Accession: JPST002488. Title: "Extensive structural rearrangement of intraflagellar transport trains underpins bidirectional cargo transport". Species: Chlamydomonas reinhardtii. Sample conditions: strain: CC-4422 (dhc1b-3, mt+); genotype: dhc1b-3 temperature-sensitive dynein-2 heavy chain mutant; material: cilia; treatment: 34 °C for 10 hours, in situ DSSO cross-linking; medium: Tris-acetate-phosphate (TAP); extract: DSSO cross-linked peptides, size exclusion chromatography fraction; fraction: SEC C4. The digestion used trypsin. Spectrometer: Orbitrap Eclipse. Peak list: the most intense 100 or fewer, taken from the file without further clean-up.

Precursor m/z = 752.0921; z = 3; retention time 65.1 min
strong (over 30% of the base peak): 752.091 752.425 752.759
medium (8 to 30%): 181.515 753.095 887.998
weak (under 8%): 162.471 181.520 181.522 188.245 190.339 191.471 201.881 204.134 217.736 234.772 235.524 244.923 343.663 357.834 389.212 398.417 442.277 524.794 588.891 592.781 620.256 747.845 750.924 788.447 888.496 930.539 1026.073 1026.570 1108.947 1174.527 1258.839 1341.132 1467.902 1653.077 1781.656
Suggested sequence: RPGWLQPGRLPAVFAQLYGK [0.60]; else anything else [0.40]
Interpreted peaks:
y2+ 204.134
b9++ 524.794
precursor+++ 752.091
precursor+++ M+1 752.425
precursor+++ M+2 752.759
precursor+++ M+3 753.095
b14++ 788.447
b16++ 887.998
b16++ M+1 888.496
b18++ 1026.073
b18++ M+1 1026.570